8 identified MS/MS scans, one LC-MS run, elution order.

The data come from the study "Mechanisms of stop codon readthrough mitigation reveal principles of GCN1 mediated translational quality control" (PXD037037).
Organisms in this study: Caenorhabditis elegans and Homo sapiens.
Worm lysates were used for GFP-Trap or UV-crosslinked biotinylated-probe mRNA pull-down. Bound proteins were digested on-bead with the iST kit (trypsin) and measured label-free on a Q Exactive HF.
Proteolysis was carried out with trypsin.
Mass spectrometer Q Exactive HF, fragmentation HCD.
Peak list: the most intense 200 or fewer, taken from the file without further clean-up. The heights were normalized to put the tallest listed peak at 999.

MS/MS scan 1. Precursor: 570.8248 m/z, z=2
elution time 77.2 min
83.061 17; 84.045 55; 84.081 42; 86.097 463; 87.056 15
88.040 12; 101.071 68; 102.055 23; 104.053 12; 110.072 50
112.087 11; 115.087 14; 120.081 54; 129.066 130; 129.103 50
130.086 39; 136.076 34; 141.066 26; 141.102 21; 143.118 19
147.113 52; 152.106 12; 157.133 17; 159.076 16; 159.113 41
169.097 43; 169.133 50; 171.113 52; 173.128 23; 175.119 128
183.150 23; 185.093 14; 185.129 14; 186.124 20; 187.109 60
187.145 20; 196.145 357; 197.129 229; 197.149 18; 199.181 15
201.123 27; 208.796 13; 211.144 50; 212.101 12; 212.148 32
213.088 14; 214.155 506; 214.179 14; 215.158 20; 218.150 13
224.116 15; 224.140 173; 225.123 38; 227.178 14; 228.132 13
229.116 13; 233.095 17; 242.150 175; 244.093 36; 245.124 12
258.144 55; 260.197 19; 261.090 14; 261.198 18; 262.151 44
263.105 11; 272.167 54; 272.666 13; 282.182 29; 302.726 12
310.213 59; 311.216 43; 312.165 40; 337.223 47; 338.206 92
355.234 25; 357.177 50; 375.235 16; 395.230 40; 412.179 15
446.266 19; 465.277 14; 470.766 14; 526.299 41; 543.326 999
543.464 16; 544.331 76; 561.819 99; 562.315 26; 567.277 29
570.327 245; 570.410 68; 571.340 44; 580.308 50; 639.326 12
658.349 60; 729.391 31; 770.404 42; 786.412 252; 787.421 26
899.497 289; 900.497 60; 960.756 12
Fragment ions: 175.119: y1 +R, 262.151: y2 +S, 375.235: y3 +I, 543.326: y5 +PA, 272.167: y5²⁺, 658.349: y6 +D, 729.391: y7 +A, 786.412: y8 +G, 899.497: y9 +L, 242.150: b2 +QI, 355.234: b3 +L, 245.124: y2-NH3, 526.299: y5-NH3, 224.140: b2-H2O, 225.123: b2-NH3, 337.223: b3-H2O, 338.206: b3-NH3, 395.230: b4-NH3, 580.308: b6-H2O, 101.071: a1, 214.155: a2, 561.819: parent-H2O²⁺, 129.066: int. GA, 141.102: int. PA-CO, 143.118: int. LG-CO, 157.133: int. AI-CO, 169.097: int. PA, 171.113: int. LG, 173.128: int. IS-CO, 185.093: int. DP-CO, 185.129: int. AI, 201.123: int. IS, 213.088: int. DP, 244.093: int. GAD, 282.182: int. PAI, 357.177: int. LGAD, 84.045: imm. Q-NH3, 86.097: imm. L/I, 88.040: imm. D, 112.087: imm. R-NH3, 215.158: a2 13C, 272.666: y5²⁺ 13C, 544.331: y5 13C, 787.421: y8 13C, 900.497: y9 13C
Suggested sequence: QILGADPAISR
Confidence: 0.99
Alternatives: -
Bond coverage: 8 of 10
Measured neutral mass: 1139.635 Da

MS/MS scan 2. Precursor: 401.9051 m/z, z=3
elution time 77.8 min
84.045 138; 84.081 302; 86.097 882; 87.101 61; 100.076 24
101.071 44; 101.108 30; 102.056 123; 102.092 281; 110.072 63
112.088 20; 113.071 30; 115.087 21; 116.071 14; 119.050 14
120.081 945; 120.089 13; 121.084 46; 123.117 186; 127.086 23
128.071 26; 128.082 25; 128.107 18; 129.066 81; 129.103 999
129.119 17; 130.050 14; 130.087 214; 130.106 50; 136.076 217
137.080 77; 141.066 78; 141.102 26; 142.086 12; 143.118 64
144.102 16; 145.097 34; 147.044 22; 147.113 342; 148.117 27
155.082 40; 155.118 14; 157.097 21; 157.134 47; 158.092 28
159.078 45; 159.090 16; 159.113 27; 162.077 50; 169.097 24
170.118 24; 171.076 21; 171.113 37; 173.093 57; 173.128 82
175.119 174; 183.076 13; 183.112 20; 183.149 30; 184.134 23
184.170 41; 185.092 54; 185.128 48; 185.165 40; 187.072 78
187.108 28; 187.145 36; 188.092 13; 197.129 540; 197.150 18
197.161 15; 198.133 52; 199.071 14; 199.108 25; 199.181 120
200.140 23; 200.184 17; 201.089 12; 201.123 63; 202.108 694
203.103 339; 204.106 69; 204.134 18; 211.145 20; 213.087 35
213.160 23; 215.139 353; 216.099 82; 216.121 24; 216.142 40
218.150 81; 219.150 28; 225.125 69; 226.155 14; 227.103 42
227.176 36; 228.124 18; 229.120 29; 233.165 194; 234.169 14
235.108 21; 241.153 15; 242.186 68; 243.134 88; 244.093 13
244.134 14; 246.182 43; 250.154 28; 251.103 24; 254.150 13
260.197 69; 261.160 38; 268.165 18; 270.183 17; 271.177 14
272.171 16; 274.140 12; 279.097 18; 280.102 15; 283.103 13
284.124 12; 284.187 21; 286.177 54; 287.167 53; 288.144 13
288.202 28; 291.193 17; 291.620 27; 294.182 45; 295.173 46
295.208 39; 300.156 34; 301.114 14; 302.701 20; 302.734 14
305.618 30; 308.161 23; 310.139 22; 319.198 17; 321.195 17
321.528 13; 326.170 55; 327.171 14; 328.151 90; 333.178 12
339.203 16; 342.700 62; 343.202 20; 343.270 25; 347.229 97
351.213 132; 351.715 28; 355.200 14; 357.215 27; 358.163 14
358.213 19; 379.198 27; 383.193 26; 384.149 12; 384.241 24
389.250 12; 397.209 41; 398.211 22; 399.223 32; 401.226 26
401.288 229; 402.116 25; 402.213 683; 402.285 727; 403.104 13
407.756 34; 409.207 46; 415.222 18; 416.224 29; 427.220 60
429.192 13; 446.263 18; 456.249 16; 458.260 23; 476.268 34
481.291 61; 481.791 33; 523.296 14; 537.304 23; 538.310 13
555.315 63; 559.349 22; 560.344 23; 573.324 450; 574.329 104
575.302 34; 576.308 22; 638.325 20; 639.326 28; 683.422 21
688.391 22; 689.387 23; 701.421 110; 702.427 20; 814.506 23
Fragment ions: 147.113: y1 +K, 246.182: y2 +V, 347.229: y3 +T, 476.268: y4 +E, 573.324: y5 +P, 287.167: y5²⁺, 701.421: y6 +K, 351.213: y6²⁺, 814.506: y7 +L, 407.756: y7²⁺, 272.171: y7³⁺, 481.291: y8²⁺ +F, 321.195: y8³⁺, 243.134: b2 +EL, 129.103: y1-H2O, 130.087: y1-NH3, 458.260: y4-H2O, 555.315: y5-H2O, 342.700: y6-NH3²⁺, 225.125: b2-H2O, 102.056: a1, 215.139: a2, 310.139: int. PET-H2O, 328.151: int. PET, 355.200: int. KPE, 427.220: int. PETV, 456.249: int. KPET, 84.045: imm. E-H2O, 84.081: imm. K-NH3, 86.097: imm. L/I, 101.108: imm. K, 120.081: imm. F, 87.101: imm. L/I 13C, 121.084: imm. F 13C, 148.117: y1 13C, 216.142: a2 13C, 321.528: y8³⁺ 13C, 343.202: y6-NH3²⁺ 13C, 351.715: y6²⁺ 13C, 481.791: y8²⁺ 13C, 574.329: y5 13C, 702.427: y6 13C
Suggested sequence: ELFLKPETVK
Confidence: 0.99
Alternatives: -
Bond coverage: 8 of 9
Protein: Nuclear Pore complex Protein (npp-3, Q21436)
Measured neutral mass: 1202.693 Da

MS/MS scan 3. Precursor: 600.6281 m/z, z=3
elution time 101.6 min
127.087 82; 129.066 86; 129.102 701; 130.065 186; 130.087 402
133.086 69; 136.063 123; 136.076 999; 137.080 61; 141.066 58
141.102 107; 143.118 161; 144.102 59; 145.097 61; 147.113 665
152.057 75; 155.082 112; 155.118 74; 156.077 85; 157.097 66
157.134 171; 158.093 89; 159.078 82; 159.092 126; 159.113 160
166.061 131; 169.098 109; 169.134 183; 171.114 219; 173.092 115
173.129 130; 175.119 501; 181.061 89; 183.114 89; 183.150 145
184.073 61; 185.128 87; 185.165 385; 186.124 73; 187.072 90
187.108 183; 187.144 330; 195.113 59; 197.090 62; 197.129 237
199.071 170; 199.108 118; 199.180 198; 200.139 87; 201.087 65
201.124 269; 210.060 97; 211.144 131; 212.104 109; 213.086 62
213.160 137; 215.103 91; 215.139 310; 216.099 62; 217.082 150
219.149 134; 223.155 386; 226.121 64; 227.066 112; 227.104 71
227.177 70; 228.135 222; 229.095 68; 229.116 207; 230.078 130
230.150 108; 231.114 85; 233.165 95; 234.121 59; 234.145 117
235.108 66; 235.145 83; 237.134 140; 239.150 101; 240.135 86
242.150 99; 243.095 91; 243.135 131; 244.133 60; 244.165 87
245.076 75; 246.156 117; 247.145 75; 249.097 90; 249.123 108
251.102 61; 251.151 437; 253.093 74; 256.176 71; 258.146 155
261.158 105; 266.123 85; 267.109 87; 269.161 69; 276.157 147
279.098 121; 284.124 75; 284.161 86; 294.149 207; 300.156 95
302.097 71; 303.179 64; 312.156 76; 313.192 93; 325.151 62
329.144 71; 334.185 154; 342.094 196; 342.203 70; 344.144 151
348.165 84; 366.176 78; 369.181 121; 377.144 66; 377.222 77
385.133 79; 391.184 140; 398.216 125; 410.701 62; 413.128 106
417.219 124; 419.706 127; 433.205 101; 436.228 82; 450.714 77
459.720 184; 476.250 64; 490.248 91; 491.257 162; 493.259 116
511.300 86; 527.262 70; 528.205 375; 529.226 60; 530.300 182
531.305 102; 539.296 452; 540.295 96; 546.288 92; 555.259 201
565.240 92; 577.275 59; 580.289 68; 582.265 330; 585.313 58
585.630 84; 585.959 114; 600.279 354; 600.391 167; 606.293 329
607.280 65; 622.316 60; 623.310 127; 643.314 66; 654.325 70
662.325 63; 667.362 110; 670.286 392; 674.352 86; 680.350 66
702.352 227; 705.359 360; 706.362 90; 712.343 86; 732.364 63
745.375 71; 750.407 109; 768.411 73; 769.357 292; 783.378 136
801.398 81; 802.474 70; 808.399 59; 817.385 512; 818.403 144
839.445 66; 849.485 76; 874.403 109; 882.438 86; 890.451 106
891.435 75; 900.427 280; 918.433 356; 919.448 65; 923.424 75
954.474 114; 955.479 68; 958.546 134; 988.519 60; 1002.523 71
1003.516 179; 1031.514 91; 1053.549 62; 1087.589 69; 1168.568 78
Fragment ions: 147.113: y1 +K, 294.149: y2 +M[Oxidation], 555.259: y4 +NF, 670.286: y5 +D, 769.357: y6 +V, 882.438: y7 +L, 256.176: b2 +VR, 539.296: b5 +GPE, 702.352: b6 +Y, 817.385: b7 +D, 918.433: b8 +T, 459.720: b8²⁺, 1031.514: b9 +L, 623.310: b11²⁺ +VD, 129.102: y1-H2O, 130.087: y1-NH3, 230.150: y2-CH4SO, 377.222: y3-CH4SO, 606.293: y5-CH4SO, 705.359: y6-CH4SO, 433.205: y7-NH3²⁺, 239.150: b2-NH3, 900.427: b8-H2O, 450.714: b8-H2O²⁺, 511.300: a5, 1003.516: a9, 284.124: int. GPE, 329.144: int. VDN, 377.144: int. DNF, 136.076: imm. Y, 137.080: imm. Y 13C, 540.295: b5 13C, 706.362: y6-CH4SO 13C
Suggested sequence: VRGPEYDTLVDNFM[Oxidation]K
Confidence: 0.99
Alternatives: -
Bond coverage: 10 of 14
Protein: Malic enzyme (men-1, Q9U296)
Measured neutral mass: 1798.862 Da

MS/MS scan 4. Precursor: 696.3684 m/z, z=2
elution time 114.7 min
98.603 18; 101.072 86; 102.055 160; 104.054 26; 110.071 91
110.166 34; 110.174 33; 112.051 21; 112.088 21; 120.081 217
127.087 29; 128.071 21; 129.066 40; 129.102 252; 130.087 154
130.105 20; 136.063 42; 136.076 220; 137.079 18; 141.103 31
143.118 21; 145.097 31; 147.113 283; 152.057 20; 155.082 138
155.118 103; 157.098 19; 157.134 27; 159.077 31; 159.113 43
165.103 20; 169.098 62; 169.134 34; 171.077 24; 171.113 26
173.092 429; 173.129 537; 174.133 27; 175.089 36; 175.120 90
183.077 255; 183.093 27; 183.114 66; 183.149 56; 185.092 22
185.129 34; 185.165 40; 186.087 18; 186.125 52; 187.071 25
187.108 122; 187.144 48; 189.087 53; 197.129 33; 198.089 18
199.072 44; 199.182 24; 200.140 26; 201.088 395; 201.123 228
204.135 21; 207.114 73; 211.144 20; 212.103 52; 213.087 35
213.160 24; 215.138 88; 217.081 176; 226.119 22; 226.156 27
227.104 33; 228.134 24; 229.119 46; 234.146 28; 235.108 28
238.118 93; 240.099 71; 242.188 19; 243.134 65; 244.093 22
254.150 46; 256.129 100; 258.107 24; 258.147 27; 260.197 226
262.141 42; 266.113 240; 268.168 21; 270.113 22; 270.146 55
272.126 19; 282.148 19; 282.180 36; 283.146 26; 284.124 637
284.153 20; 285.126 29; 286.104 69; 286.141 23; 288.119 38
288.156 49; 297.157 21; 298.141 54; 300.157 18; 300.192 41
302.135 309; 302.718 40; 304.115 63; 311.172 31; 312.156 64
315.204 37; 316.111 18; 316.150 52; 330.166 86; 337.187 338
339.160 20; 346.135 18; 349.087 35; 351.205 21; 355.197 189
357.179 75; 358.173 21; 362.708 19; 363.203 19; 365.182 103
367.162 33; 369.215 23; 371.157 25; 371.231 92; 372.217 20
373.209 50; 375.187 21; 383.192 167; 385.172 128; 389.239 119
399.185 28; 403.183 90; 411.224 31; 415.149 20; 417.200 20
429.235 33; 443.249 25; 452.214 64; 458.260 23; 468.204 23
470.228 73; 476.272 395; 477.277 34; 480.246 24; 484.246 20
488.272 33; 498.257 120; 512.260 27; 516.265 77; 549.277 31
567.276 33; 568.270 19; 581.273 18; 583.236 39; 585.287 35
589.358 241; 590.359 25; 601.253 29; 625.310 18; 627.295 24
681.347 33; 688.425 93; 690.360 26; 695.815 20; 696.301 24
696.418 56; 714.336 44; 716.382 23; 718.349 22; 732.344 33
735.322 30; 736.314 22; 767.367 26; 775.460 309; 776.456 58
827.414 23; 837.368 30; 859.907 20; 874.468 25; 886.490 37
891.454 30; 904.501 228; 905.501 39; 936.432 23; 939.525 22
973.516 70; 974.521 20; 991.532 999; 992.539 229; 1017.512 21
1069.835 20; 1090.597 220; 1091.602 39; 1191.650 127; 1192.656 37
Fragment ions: 147.113: y1 +K, 260.197: y2 +L, 389.239: y3 +E, 476.272: y4 +S, 589.358: y5 +L, 688.425: y6 +V, 775.460: y7 +S, 904.501: y8 +E, 991.532: y9 +S, 1090.597: y10 +V, 1191.650: y11 +T, 201.088: b2 +EA, 302.135: b3 +T, 129.102: y1-H2O, 130.087: y1-NH3, 242.188: y2-H2O, 371.231: y3-H2O, 372.217: y3-NH3, 458.260: y4-H2O, 886.490: y8-H2O, 973.516: y9-H2O, 183.077: b2-H2O, 284.124: b3-H2O, 383.192: b4-H2O, 470.228: b5-H2O, 102.055: a1, 173.092: a2, 159.113: int. VS-CO, 169.098: int. VS-H2O, 173.129: int. TV-CO, 183.114: int. TV-H2O, 185.165: int. VL-CO, 187.108: int. VS, 189.087: int. SE-CO, 199.072: int. SE-H2O, 201.123: int. TV, 213.160: int. VL, 215.138: int. EL-CO, 217.081: int. SE, 243.134: int. EL, 270.146: int. TVS-H2O, 282.180: int. SVL-H2O, 286.104: int. SES-H2O, 288.156: int. TVS, 298.141: int. VSE-H2O, 300.192: int. SVL, 304.115: int. SES, 312.156: int. LSE-H2O, 316.150: int. VSE, 330.166: int. LSE, 403.183: int. VSES, 417.200: int. TVSE, 429.235: int. ESVL, 443.249: int. LSEL, 130.105: y1-H2O 13C, 174.133: int. TV-CO 13C, 285.126: b3-H2O 13C, 477.277: y4 13C, 590.359: y5 13C, 776.456: y7 13C, 905.501: y8 13C, 974.521: y9-H2O 13C, 992.539: y9 13C, 1091.602: y10 13C, 1192.656: y11 13C
Suggested sequence: EATVSESVLSELK
Confidence: 0.99
Alternatives: -
Bond coverage: 11 of 12
Protein: Protein mago nashi homolog (mag-1, P49029)
Measured neutral mass: 1390.722 Da

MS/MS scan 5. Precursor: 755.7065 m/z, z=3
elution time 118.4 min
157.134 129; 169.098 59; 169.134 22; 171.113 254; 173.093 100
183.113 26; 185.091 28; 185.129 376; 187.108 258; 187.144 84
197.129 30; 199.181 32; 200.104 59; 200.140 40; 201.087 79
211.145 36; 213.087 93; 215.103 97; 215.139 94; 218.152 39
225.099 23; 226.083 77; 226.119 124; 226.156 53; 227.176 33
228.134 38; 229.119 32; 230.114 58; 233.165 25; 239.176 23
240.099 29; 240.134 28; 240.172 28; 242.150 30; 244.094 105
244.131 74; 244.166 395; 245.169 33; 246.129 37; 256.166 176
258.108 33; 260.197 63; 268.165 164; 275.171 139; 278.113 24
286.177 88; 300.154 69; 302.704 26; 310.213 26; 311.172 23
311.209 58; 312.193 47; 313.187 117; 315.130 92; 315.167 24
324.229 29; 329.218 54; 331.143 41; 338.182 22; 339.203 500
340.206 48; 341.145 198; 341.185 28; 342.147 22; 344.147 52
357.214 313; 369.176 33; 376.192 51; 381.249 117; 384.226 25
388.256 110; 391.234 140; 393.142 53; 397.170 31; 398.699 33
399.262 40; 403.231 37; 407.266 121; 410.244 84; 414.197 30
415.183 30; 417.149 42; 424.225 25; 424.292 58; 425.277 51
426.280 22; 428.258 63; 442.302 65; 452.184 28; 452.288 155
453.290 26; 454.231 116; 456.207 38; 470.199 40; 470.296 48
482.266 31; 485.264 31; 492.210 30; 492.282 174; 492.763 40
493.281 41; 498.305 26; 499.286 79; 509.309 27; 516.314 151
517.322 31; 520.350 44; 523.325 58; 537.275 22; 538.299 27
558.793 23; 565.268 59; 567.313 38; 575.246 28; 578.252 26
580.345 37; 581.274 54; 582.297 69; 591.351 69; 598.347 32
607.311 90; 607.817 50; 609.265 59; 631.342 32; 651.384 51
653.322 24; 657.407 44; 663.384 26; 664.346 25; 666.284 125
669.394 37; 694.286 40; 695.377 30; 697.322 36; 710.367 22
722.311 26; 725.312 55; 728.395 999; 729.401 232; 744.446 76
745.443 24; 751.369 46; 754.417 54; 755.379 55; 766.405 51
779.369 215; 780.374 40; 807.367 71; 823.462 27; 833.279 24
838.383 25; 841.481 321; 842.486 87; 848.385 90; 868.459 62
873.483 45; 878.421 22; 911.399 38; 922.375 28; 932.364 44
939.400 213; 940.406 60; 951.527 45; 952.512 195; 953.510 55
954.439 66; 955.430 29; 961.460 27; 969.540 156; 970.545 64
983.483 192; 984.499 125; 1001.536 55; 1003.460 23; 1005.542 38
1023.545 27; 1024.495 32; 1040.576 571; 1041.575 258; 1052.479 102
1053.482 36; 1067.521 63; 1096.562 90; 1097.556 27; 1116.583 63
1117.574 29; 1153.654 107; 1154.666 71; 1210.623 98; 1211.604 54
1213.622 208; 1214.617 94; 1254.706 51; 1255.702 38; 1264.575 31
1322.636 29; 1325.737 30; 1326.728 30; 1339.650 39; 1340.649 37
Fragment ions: 260.197: y2 +LK, 407.266: y3 +F, 520.350: y4 +L, 657.407: y5 +H, 744.446: y6 +S, 873.483: y7 +E, 1001.536: y8 +Q, 558.793: y9²⁺ +D, 1213.622: y10 +P, 607.311: y10²⁺, 215.103: b2 +DV, 344.147: b3 +E, 609.265: b5 +QH, 666.284: b6 +G, 779.369: b7 +I, 939.400: b8 +C[Carbamidomethyl], 470.199: b8²⁺, 1052.479: b9 +L, 1264.575: b11 +PD, 1003.460: b17²⁺, 492.763: y8-NH3²⁺, 922.375: b8-NH3, 187.108: a2, 751.369: a7, 911.399: a8, 1024.495: a9, 607.817: y10²⁺ 13C, 745.443: y6 13C, 780.374: b7 13C, 940.406: b8 13C, 1053.482: b9 13C, 1214.617: y10 13C
Suggested sequence: DVEQHGIC[Carbamidomethyl]LPDQESHLFLK
Confidence: 0.99
Alternatives: -
Bond coverage: 15 of 18
Protein: Calponin-homology (CH) domain-containing protein (fln-1, U4PBJ9)
Measured neutral mass: 2264.098 Da
Likely co-fragmented peptide: VAENLDNYVTFPK/2 at m/z 755.39, with 171.113: b2, 244.166: y2, 300.154: b3, 391.234: y3, 414.197: b4, 492.282: y4, 591.351: y5, 754.417: y6, 868.459: y7, 983.483: y8, 1096.562: y9, 1339.650: y11

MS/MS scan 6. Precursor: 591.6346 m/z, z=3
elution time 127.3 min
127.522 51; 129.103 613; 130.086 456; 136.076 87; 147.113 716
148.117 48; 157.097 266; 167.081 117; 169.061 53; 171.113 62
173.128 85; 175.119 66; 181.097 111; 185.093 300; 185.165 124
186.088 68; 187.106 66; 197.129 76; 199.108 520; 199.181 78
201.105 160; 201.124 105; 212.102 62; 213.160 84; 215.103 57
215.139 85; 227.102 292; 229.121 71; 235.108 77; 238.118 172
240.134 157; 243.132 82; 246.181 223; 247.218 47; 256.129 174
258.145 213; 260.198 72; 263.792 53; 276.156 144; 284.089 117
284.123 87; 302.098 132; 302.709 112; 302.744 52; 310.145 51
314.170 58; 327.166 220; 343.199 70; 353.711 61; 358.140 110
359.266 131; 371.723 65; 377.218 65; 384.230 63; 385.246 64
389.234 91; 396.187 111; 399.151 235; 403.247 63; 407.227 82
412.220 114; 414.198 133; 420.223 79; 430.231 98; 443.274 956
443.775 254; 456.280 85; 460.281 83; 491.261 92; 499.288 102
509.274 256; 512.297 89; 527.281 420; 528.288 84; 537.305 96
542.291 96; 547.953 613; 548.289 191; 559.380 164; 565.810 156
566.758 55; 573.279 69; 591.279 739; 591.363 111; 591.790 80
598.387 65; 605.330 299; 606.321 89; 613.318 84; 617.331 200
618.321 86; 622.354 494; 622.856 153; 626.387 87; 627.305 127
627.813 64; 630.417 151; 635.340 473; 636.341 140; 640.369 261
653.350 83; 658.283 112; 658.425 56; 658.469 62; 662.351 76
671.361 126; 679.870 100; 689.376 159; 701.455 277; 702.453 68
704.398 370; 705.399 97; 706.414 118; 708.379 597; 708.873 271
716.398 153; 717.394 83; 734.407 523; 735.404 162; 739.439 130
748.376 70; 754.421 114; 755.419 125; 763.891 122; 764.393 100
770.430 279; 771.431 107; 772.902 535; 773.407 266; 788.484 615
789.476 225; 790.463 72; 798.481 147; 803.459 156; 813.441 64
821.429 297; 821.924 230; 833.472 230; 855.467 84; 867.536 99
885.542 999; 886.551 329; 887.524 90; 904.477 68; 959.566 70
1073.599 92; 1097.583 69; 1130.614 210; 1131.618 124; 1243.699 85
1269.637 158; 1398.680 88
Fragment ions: 147.113: y1 +K, 276.156: y2 +E, 389.234: y3 +L, 460.281: y4 +A, 959.566: y8, 1073.599: y9 +N, 537.305: y9²⁺, 1130.614: y10 +G, 565.810: y10²⁺, 1243.699: y11 +L, 622.354: y11²⁺, 679.870: y12²⁺ +D, 708.379: y13²⁺ +G, 772.902: y14²⁺ +E, 821.429: y15²⁺ +P, 547.953: y15³⁺, 358.140: b3 +MPE, 129.103: y1-H2O, 130.086: y1-NH3, 258.145: y2-H2O, 671.361: y12-NH3²⁺, 763.891: y14-H2O²⁺, 201.105: a2, 284.089: int. EGD-H2O, 284.123: int. PEG, 302.098: int. EGD, 314.170: int. EAL, 399.151: int. PEGD, 148.117: y1 13C, 548.289: y15³⁺ 13C, 622.856: y11²⁺ 13C, 764.393: y14-H2O²⁺ 13C, 773.407: y14²⁺ 13C, 821.924: y15²⁺ 13C, 1131.618: y10 13C
Suggested sequence: MPEGDLGNTIREALEK
Confidence: 0.99
Alternatives: -
Bond coverage: 12 of 15
Protein: Eukaryotic translation initiation factor 5A-1 (iff-1, P34563)
Measured neutral mass: 1771.882 Da

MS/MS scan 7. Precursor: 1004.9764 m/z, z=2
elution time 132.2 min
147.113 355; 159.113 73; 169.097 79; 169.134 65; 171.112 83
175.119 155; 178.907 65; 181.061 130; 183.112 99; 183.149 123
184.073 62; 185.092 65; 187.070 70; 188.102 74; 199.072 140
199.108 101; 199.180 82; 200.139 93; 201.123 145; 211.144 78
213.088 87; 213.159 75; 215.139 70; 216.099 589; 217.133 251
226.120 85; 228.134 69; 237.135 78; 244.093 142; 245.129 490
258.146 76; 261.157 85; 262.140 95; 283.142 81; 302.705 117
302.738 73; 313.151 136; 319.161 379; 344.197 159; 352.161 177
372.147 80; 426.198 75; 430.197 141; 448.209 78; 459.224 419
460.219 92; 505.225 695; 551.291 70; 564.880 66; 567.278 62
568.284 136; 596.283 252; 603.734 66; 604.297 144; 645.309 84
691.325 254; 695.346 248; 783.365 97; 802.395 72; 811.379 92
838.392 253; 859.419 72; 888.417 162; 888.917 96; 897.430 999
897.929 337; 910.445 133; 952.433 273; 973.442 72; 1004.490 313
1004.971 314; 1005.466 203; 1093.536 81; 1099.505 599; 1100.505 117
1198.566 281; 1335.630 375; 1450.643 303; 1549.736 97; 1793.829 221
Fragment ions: 147.113: y1 +K, 262.140: y2 +D, 319.161: y3 +G, 448.209: y4 +E, 505.225: y5 +G, 604.297: y6 +V, 691.325: y7 +S, 838.392: y8 +F, 952.433: y9 +N, 1099.505: y10 +F, 1198.566: y11 +V, 1335.630: y12 +H, 1450.643: y13 +D, 1549.736: y14 +V, 1793.829: y16 +PF, 897.430: y16²⁺, 216.099: b2 +SQ, 313.151: b3 +P, 460.219: b4 +F, 811.379: b7 +VDH, 910.445: b8 +V, 430.197: y4-H2O, 888.417: y16-H2O²⁺, 199.072: b2-NH3, 188.102: a2, 1004.971: parent²⁺, 187.070: int. GE, 217.133: int. PF-CO, 226.120: int. QP, 237.135: int. HV, 244.093: int. GEG, 245.129: int. PF, 344.197: int. PFV, 352.161: int. VDH, 459.224: int. PFVD, 596.283: int. PFVDH, 888.917: y16-H2O²⁺ 13C, 897.929: y16²⁺ 13C, 1005.466: parent²⁺ 13C, 1100.505: y10 13C
Suggested sequence: SQPFVDHVFNFSVGEGDK
Confidence: 0.99
Alternatives: -
Bond coverage: 16 of 17
Protein: Ribosome biogenesis protein BRX1 homolog (K12H4.3, P34524)
Measured neutral mass: 2007.938 Da

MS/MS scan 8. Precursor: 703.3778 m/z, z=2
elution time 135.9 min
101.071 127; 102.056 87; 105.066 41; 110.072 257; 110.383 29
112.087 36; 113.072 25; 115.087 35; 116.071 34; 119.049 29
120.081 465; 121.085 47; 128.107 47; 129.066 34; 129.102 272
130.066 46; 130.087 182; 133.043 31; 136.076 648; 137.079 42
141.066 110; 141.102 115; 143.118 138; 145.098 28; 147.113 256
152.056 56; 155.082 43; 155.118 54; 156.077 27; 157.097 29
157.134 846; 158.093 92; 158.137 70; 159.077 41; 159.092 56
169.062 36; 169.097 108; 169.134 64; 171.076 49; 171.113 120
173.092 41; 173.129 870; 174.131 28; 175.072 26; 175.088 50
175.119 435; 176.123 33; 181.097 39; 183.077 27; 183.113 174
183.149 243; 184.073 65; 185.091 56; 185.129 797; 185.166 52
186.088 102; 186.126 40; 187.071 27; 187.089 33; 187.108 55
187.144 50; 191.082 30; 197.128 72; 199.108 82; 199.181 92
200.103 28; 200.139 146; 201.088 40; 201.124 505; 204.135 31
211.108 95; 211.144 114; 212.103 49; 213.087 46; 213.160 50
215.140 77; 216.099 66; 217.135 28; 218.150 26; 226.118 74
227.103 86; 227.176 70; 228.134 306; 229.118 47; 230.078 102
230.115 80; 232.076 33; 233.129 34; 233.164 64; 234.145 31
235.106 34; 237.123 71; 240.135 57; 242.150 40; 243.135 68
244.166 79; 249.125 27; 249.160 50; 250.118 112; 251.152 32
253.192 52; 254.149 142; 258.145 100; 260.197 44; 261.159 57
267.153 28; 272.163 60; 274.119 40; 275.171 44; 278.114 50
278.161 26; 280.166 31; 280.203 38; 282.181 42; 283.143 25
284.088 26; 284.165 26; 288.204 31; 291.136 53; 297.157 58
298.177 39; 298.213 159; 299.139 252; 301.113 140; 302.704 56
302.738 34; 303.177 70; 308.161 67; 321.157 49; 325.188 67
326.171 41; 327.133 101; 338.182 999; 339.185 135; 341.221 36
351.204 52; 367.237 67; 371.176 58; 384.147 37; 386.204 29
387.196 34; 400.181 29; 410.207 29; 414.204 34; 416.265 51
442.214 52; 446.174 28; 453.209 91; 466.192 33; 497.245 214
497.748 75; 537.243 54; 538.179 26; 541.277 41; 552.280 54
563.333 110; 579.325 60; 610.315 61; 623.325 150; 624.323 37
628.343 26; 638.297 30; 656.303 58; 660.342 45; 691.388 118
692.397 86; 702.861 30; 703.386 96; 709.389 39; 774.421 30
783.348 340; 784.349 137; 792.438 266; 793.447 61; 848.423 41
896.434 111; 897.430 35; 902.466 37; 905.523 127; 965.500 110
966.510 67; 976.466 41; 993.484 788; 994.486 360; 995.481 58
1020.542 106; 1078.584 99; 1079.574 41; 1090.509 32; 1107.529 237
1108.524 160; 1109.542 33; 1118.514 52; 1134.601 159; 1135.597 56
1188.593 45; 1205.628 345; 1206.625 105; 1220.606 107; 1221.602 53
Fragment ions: 175.119: y1 +R, 303.177: y2 +Q, 416.265: y3 +L, 563.333: y4 +F, 691.388: y5 +Q, 792.438: y6 +T, 905.523: y7 +L, 1020.542: y8 +D, 1134.601: y9 +N, 1205.628: y10 +A, 201.124: b2 +TV, 272.163: b3 +A, 386.204: b4 +N, 158.093: y1-NH3, 774.421: y6-H2O, 1188.593: y10-NH3, 183.113: b2-H2O, 254.149: b3-H2O, 173.129: a2, 244.166: a3, 301.113: int. AND, 400.181: int. VAND, 101.071: imm. Q, 112.087: imm. R-NH3, 120.081: imm. F, 121.085: imm. F 13C, 174.131: a2 13C, 176.123: y1 13C, 692.397: y5 13C, 793.447: y6 13C, 1135.597: y9 13C, 1206.625: y10 13C
Suggested sequence: TVANDLTQFLQR
Confidence: 0.99
Alternatives: -
Bond coverage: 10 of 11
Measured neutral mass: 1404.741 Da